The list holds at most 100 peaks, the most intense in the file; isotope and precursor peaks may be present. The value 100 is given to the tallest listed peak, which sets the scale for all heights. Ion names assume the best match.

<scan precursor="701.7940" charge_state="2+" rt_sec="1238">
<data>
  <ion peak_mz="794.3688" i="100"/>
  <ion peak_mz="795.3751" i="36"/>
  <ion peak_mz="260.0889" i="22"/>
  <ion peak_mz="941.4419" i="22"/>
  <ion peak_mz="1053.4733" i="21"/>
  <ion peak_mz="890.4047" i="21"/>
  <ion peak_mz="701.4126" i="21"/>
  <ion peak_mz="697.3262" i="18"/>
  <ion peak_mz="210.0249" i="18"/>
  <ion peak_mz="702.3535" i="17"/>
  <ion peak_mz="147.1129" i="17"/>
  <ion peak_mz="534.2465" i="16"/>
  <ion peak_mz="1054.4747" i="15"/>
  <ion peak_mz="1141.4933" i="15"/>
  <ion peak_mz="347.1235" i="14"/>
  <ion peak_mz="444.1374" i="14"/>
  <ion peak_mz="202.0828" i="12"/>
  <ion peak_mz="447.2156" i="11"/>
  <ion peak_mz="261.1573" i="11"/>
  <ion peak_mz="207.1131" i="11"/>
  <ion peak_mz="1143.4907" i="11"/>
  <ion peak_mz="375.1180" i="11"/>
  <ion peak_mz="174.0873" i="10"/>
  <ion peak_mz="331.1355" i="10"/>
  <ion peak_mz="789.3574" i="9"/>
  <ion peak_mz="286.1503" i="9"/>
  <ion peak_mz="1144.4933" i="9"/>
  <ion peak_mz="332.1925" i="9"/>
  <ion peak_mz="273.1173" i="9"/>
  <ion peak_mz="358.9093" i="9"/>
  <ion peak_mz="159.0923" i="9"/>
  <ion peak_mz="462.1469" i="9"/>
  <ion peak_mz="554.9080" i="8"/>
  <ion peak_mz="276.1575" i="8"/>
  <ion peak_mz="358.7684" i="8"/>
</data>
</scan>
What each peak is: 794.3688: y7, 795.3751: y7 M+1, 260.0889: b3, 941.4419: y8, 697.3262: y6, 147.1129: y1, 534.2465: y5, 347.1235: b4, 444.1374: b5-H2O, 447.2156: y4, 261.1573: y2, 1143.4907: y10, 375.1180: internal GDSD, 1144.4933: y10 M+1, 332.1925: y3, 462.1469: b5
Sequence: SGDSDFPYSDANK
Confidence in the match: 99%
Elemental formula: C59H83N15O25; Precursor error: +3.6 ppm; Matched intensity: 58%; Bond coverage: 10 of 12

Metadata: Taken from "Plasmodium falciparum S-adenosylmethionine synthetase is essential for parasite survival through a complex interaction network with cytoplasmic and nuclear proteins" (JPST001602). Conditions of this sample: organism: Plasmodium falciparum; strain: NF54; extract: streptavidin pull-down of biotinylated proteins; method: nanoLC-MS/MS Orbitrap Exploris 480 DDA positive mode. Proteolytic enzyme: trypsin. Peptides were fragmented with HCD.